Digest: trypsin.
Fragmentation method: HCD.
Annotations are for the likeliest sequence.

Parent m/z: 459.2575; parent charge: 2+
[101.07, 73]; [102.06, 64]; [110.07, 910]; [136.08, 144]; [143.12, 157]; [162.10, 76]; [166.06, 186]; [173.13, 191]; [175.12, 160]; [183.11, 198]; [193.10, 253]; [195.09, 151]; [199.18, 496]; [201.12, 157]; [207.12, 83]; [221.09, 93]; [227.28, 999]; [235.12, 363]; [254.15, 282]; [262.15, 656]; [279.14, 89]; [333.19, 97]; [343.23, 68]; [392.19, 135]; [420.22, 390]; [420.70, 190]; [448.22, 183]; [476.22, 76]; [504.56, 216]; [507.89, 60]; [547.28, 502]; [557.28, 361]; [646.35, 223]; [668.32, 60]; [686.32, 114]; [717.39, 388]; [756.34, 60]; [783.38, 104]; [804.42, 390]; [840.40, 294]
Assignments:
* 175.12 = y1
* 262.15 = y2
* 448.22 = y4
* 547.28 = y5
* 646.35 = y6
* 717.39 = y7
* 804.42 = y8
* 201.12 = b2
* 183.11 = b2-H2O
* 254.15 = b3-H2O
* 173.13 = a2
Likeliest peptide: LSAVVADSR (confident, 99%)
Elemental formula: C38H68N12O14
Intensity explained: 34%
Bond coverage: 7 of 8
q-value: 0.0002
Peptide ends: one end was not made by the enzyme
Residues whose order the peaks leave open: A6-D7